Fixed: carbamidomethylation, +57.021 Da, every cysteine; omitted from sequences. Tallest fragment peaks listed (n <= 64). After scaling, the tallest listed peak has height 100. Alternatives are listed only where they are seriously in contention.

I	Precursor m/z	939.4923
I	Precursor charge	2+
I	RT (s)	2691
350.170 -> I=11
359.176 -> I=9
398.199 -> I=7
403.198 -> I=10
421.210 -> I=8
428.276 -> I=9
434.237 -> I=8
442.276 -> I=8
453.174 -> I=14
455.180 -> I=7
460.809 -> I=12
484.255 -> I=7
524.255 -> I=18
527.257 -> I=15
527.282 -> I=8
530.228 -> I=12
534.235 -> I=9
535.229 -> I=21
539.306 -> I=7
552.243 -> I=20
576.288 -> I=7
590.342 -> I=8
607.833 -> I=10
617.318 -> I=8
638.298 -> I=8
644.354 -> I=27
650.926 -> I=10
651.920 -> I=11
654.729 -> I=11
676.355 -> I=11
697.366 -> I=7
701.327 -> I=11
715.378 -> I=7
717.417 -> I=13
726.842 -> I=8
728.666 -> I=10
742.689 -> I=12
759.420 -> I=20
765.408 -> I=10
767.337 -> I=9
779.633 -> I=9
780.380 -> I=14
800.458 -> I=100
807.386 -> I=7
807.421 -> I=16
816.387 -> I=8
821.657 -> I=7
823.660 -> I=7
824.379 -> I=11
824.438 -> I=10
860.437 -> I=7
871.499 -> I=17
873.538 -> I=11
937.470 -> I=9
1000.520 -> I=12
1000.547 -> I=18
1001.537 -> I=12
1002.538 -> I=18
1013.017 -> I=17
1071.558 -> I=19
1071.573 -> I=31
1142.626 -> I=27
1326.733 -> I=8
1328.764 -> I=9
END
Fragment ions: 434.237 = y4; 800.458 = y8; 871.499 = y9; 1000.547 = y10; 1071.573 = y11; 1142.626 = y12; 1326.733 = y14; 350.170 = b3; 552.243 = b5; 807.421 = b8; 527.282 = y11-H2O++; 534.235 = b5-H2O; 860.437 = b9-H2O; 524.255 = a5; 403.198 = internal SMAI
Peptide matches:
1. VYSMAIAAAEAPGLVTGTR (90%)
Formula: C82H136N22O26S
Error: -0.9 ppm
Bonds covered: 8 of 18
Protein: protein-glutamate O-methyltransferase (CCNA_03586, A0A0H3CBZ1)
Location: 115-133
Observed mass: 1876.970 Da
Cleavage: one end was not made by the enzyme

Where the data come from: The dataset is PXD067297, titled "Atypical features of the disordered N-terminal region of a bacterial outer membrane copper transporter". The analysed material came from Caulobacter vibrioides NA1000. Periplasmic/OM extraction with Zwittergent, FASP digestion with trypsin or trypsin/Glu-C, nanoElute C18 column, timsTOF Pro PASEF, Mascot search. Experimental condition: strain: NA1000; medium: PYE. Enzyme used for proteolysis: trypsin. The measurements were made on timsTOF Pro.